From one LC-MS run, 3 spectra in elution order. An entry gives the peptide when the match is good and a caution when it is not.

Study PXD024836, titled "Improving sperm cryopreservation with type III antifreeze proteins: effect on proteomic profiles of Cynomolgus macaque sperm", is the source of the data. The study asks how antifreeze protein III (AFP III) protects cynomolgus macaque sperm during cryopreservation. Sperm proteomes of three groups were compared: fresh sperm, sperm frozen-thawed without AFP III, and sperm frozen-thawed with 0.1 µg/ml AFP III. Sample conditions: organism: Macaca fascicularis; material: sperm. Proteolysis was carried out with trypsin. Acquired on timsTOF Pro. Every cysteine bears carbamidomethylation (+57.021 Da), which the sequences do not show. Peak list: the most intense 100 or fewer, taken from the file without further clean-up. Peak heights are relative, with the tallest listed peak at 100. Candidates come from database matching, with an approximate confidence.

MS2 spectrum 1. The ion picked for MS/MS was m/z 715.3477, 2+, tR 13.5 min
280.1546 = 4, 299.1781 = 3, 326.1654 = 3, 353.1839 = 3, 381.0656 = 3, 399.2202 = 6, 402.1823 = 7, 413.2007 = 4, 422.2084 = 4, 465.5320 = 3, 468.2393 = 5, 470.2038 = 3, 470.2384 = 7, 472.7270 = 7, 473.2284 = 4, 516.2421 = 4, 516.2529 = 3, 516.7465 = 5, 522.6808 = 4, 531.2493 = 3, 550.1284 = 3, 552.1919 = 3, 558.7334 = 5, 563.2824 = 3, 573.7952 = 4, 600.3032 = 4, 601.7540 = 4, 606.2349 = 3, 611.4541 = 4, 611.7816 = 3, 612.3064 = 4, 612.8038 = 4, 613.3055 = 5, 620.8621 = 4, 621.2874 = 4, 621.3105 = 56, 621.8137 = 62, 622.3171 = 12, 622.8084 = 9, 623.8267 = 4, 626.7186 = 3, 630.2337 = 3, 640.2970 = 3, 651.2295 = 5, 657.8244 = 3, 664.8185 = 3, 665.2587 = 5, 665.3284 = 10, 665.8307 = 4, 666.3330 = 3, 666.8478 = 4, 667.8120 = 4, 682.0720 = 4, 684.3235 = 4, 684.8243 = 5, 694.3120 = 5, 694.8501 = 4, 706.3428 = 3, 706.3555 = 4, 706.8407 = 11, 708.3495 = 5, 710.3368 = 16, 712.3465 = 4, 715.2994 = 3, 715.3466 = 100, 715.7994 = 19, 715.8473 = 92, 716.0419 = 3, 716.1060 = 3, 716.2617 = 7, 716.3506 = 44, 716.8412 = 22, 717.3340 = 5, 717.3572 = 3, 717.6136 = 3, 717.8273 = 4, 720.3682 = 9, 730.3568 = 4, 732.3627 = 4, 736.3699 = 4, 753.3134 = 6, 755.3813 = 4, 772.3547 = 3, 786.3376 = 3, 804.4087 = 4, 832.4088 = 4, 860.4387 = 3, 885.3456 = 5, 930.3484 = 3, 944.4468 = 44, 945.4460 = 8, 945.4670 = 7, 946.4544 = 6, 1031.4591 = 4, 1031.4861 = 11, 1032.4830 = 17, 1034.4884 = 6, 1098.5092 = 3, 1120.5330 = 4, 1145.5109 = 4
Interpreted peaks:
ion	m/z
b4	399.22
b5-H2O	468.24
y8²⁺	472.73
y8²⁺ M+1	473.23
y9²⁺	516.25
y5	563.28
y11-H2O²⁺	612.31
y11-H2O²⁺ M+1	612.80
y11-H2O²⁺ M+2	613.31
y11²⁺	621.31
y11²⁺ M+1	621.81
y11²⁺ M+2	622.32
y12²⁺	664.82
precursor-H2O²⁺	706.36
precursor-NH3²⁺	706.84
y6	710.34
b7	720.37
y8	944.45
y8 M+1	945.45
y8 M+2	946.45
y9	1031.49
Candidate sequences:
  TSPISPHFTGTER (prob. 99%)
Mods: none
Chemical formula: C62H96N18O21
Precursor error: -13.2 ppm
Intensity explained: 32%
Bond coverage: 6 of 12

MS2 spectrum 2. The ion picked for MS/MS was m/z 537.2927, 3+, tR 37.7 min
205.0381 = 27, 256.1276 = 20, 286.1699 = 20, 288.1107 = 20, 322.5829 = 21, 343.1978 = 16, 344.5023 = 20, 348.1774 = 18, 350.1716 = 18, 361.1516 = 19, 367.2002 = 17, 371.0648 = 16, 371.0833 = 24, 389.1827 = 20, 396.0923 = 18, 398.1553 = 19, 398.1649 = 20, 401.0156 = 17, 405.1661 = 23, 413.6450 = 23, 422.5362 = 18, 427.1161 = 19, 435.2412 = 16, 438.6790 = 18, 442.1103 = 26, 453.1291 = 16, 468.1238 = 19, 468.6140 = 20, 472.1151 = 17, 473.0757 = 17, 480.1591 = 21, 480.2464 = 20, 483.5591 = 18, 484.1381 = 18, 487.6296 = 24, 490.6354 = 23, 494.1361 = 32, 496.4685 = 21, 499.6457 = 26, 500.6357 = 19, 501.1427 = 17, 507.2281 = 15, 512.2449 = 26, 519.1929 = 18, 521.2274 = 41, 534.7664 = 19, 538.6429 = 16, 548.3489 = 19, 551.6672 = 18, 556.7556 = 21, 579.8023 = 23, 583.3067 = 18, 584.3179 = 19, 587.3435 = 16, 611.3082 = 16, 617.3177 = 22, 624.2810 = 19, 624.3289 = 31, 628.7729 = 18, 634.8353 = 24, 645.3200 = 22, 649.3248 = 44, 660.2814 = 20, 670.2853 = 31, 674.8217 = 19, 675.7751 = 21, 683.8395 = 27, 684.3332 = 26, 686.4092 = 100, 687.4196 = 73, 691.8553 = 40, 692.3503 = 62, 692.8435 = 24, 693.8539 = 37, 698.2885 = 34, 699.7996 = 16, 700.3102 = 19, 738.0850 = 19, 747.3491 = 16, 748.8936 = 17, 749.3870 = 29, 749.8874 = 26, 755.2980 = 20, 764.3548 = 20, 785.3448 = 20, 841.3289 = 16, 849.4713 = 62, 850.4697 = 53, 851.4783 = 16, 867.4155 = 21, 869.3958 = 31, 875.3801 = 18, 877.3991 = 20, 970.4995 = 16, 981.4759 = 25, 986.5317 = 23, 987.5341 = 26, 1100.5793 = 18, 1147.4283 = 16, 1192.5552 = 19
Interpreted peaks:
ion	m/z
b6	624.33
y11-H2O²⁺	634.84
y12-NH3²⁺	683.84
y6	686.41
y12²⁺	692.35
y13²⁺	748.89
y7	849.47
y7 M+1	850.47
y7 M+2	851.48
b9	981.48
y8	986.53
y8 M+1	987.53
y9	1100.58
Candidate sequences:
  LIN[Ammonia-loss]SVNHYGLLIDR (prob. 60%)
  LINSVN[Ammonia-loss]HYGLLIDR (prob. 10%)
Localization is not certain.

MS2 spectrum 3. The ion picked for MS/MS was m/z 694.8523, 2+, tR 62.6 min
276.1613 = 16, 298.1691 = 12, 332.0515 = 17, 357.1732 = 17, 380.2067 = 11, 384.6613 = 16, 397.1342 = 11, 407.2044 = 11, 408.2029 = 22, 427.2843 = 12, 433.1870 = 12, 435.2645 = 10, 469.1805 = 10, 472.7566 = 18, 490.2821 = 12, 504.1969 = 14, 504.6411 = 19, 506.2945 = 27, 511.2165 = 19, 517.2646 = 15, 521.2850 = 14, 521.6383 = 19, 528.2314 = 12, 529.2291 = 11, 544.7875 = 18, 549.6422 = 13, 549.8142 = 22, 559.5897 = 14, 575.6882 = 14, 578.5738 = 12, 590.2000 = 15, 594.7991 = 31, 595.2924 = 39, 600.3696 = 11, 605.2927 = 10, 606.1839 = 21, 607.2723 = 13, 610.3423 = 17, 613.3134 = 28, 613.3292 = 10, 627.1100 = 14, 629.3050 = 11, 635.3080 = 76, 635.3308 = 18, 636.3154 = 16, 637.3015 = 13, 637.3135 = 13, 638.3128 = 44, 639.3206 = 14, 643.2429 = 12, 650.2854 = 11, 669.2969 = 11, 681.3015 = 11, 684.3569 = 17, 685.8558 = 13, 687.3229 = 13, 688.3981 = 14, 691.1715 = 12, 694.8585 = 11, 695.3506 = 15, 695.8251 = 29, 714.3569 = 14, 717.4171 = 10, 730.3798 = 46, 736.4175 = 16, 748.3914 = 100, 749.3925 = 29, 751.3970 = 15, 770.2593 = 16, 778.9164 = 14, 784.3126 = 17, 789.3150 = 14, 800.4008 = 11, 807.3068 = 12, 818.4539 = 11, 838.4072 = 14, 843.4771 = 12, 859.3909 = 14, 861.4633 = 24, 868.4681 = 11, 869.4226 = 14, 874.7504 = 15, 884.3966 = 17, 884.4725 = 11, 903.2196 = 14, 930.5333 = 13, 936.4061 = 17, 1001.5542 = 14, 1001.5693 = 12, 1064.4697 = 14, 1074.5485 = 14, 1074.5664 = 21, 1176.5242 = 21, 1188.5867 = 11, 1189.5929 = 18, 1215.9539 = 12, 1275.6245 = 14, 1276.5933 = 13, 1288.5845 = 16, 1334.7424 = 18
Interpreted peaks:
ion	m/z
y2	276.16
y3	407.20
y8-H2O²⁺	472.76
b5	528.23
y10²⁺	594.80
y11-H2O²⁺	629.31
y5	635.31
y5 M+1	636.32
y5 M+2	637.31
y11²⁺	638.31
precursor-H2O²⁺	685.86
precursor²⁺	694.86
y6-H2O	730.38
y6	748.39
y6 M+1	749.39
y7-H2O	843.48
b8	869.42
y9-NH3	1074.55
y10	1188.59
y11	1275.62
Candidate sequences:
  LSD[Dehydrated]ETLIDIMTR (prob. 30%)
  LSDET[Dehydrated]LIDIMTR (prob. 25%)
  LSDE[Dehydrated]TLIDIMTR (prob. 15%)
Localization is not certain.